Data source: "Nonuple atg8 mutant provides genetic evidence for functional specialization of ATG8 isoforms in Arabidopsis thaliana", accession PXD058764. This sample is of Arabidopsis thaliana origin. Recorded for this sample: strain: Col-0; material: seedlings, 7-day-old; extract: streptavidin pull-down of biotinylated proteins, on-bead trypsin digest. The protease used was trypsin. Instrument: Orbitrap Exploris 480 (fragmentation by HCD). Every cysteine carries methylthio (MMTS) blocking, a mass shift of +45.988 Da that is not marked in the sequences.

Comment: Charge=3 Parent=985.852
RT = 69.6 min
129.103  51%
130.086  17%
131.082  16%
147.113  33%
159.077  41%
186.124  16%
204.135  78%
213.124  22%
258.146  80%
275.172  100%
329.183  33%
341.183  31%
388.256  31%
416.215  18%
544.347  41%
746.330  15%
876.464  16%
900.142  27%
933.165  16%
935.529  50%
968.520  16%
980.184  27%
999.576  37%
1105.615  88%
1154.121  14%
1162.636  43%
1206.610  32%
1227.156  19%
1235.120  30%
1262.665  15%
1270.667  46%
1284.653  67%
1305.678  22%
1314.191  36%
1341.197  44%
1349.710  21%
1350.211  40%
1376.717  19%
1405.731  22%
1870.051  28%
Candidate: SAVASSENPDKPIALAVERPTYDGVIAGK, near certain, 99%
Mods: none
Elemental formula: C129H211N35O44
Theoretical neutral mass: 2954.5349 Da
Share of listed intensity explained: 95%
Bond coverage: 17 of 28
Organism: Arabidopsis thaliana
Observed mass: 2954.534 Da
Assigned peaks: 147.113: y1, 204.135: y2, 275.172: y3, 388.256: y4, 544.347: y6, 1305.678: y12, 1870.051: y18, 935.529: y18^2+, 999.576: y19^2+, 1105.615: y21^2+, 1162.636: y22^2+, 1227.156: y23^2+, 1270.667: y24^2+, 1314.191: y25^2+, 1349.710: y26^2+, 900.142: y26^3+, 933.165: y27^3+, 159.077: b2, 258.146: b3, 329.183: b4, 416.215: b5, 746.330: b8, 968.520: b19^2+, 1206.610: b23^2+, 1235.120: b24^2+, 1284.653: b25^2+, 1341.197: b26^2+, 1376.717: b27^2+, 129.103: y1-18, 130.086: y1-17, 186.124: y2-18, 1154.121: y22-17^2+, 131.082: a2, 980.184: precursor-17^3+, 341.183: internal PDK, 1350.211: y26^2+ iso1